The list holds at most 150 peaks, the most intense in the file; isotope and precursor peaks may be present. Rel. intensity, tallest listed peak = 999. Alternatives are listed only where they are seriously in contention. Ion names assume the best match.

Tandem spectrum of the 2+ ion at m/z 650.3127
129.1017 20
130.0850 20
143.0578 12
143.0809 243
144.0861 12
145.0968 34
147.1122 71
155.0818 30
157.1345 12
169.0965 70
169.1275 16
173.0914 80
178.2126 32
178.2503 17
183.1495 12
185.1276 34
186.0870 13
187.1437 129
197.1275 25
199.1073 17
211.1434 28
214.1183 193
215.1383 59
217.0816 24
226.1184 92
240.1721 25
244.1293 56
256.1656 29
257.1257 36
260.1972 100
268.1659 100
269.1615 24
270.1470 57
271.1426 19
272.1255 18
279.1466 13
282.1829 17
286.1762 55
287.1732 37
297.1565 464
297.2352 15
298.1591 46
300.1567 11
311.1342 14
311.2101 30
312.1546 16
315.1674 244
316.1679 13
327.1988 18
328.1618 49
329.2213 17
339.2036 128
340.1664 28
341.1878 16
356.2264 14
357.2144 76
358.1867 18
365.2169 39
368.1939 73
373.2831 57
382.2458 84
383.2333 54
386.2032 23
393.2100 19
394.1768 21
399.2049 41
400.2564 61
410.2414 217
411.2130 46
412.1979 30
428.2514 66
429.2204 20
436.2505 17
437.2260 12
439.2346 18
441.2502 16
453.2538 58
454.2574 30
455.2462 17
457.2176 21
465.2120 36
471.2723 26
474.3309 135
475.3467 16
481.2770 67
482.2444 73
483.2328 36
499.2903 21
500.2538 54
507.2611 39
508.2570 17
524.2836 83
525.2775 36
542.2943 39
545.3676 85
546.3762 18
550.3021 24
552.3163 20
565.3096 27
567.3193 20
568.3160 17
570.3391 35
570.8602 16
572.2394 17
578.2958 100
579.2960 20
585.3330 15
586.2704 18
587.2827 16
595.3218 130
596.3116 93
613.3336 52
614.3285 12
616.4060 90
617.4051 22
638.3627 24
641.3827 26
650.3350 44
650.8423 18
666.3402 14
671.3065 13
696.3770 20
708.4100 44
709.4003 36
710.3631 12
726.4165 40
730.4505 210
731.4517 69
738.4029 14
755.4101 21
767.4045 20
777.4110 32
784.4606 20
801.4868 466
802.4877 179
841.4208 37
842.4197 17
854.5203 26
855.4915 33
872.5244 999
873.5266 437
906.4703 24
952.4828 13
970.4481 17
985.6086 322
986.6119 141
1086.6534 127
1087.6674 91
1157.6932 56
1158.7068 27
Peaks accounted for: y1 = 147.1122, y3 = 457.2176, y4 = 572.2394, y5 = 671.3065, y7 = 841.4208, y8 = 970.4481, b2 = 217.0816, y1-H2O = 129.1017, y1-NH3 = 130.0850, y3-CH4SO = 393.2100, y7-CH4SO = 777.4110, y7-H2O++ = 412.1979, b3-H2O = 312.1546, b7-H2O = 710.3631, y7 iso1 = 842.4197
Suggested sequence: DTIEGLVDYM(ox)K - probable
Chemical formula: C56H90N12O21S
Further peaks fit a co-eluting peptide: AAATIAANAATIIK, 2+, precursor 650.39. Ions: b2 = 143.0809, b3 = 214.1183, y2 = 260.1972, b4 = 315.1674, y3 = 373.2831, b5 = 428.2514, y4 = 474.3309, b6 = 499.2903, y5 = 545.3676, y6 = 616.4060, y7 = 730.4505, b9 = 755.4101, y8 = 801.4868, y9 = 872.5244, y10 = 985.6086, y11 = 1086.6534, y12 = 1157.6932

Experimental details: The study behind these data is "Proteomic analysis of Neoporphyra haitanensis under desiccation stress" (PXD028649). organism=Pyropia haitanensis. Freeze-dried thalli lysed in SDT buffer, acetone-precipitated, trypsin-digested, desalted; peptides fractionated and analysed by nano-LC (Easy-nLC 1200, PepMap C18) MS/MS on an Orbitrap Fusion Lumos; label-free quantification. Recorded for this sample: material: thalli; treatment: desiccation to 5% relative water content. Peptides were generated by digestion with trypsin. MS instrument: Orbitrap Fusion Lumos | fragmentation: HCD.